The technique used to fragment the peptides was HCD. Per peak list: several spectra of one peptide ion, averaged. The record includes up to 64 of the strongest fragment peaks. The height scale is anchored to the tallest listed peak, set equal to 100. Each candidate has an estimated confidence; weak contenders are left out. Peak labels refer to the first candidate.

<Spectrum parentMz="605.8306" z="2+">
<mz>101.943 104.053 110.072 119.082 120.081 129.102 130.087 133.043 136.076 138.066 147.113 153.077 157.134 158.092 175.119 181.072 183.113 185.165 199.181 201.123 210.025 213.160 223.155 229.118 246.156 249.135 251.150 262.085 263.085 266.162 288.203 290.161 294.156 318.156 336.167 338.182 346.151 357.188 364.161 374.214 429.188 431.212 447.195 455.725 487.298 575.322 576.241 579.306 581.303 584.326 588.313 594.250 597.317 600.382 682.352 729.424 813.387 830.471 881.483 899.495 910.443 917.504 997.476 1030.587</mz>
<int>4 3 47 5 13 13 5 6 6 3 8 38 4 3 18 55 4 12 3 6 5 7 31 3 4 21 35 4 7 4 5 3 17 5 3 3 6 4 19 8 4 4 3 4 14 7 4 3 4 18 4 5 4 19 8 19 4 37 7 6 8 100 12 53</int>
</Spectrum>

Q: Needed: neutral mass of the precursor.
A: Multiplying (m/z − 1.00728) by 2 gives a neutral mass of 1209.647 Da.

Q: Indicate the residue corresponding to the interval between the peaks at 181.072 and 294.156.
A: Difference 113.084, in line with leucine or isoleucine (L/I) (residue mass 113.084).

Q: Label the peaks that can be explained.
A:
  175.119 y(1) +R
  246.156 y(2) +A
  374.214 y(3) +Q
  487.298 y(4) +I
  600.382 y(5) +I
  729.424 y(6) +E
  830.471 y(7) +T
  917.504 y(8) +S
  1030.587 y(9) +L
  181.072 b(1) +[Carbamyl]-H
  294.156 b(2) +L
  158.092 y(1)-NH3
  357.188 y(3)-NH3
  899.495 y(8)-H2O
  153.077 a(1)
  266.162 a(2)
  597.317 precursor-NH3²⁺
  183.113 internal LS-H2O
  201.123 internal LS
  431.212 internal LSTE
  110.072 imm. H

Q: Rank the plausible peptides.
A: [Carbamyl]-HLSTEIIQAR
Reliability: near certain
Runners-up: none

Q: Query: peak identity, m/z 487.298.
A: Ion y(4) is the peak at m/z 487.298: the last 4 residues (IQAR), charge 1+.

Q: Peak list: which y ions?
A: y1, y2, y3, y4, y5, y6, y7, y8 and y9.